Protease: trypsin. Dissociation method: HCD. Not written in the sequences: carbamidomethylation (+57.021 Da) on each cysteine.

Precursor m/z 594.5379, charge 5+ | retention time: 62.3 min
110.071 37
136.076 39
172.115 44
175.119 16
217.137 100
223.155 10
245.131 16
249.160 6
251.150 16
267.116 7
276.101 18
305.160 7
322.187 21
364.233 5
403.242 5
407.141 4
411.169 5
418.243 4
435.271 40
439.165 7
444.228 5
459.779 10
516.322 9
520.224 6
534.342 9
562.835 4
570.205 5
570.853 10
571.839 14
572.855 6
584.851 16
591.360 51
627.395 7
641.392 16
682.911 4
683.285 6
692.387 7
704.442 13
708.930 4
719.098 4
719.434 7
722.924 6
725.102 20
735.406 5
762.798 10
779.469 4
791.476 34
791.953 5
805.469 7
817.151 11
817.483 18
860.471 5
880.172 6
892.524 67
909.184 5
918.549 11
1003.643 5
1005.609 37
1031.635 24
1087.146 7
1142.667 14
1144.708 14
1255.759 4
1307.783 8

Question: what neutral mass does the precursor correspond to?
Mass (neutral) 2967.653 Da, computed as (m/z − 1.00728) × 5.

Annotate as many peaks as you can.
y1 +R (175.12) | y2 +F (322.19) | y3 +L (435.27) | y4 +V (534.34) | y5 +G (591.36) | y6 +L (704.44) | y7 +S (791.48) | y8 +T (892.52) | y9 +L (1005.61) | y10 +H (1142.67) | y10++ (571.84) | y11 +L (1255.76) | y19++ (1087.15) | y19+++ (725.10) | y20+++ +L (762.80) | y21+++ +Y (817.15) | b2 +MI (245.13) | b5 +SGM (520.22) | b6 +Y (683.29) | y2-NH3 (305.16) | y3-NH3 (418.24) | y10-H2O++ (562.84) | a2 (217.14) | internal-HI-CO (223.16) | internal-HI (251.15) | internal-SGM (276.10) | internal-HIL (364.23) | internal-SGMY (439.17) | imm H (110.07) | imm Y (136.08) | y21+++ iso1 (817.48)

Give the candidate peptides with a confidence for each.
MISGMYLGEIVRHILLHLTSLGVLFR
Assignment confidence: 0.99